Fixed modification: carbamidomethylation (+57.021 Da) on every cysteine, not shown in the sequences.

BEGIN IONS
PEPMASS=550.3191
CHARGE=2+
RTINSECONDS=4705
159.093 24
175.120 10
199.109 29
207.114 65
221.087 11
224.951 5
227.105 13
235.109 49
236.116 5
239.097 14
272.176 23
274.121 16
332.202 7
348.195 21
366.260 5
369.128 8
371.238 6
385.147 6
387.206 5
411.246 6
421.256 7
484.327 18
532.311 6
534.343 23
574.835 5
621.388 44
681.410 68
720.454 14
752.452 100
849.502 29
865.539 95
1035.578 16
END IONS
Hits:
1. AYLAFLFVR, 99%
Modifications: none
Chemical formula: C56H82N12O11
Theoretical neutral mass: 1098.6226 Da
Mass error: +0.9 ppm
Explained intensity: 59%
Bond coverage: 6 of 8
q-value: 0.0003
Organism: Homo sapiens
Stretches of unproven order: A1-Y2, F7-V8
Annotation: 175.120 y1 | 207.114 a2 | 235.109 b2 | 348.195 b3 | 421.256 y3 | 534.343 y4 | 681.410 y5 | 752.452 y6 | 865.539 y7

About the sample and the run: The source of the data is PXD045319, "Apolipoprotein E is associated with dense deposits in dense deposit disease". The sample originates from Homo sapiens. Sample conditions: material: laser-microdissected glomeruli (FFPE kidney biopsy); clinical group: C3 glomerulonephritis. Enzyme used for proteolysis: trypsin.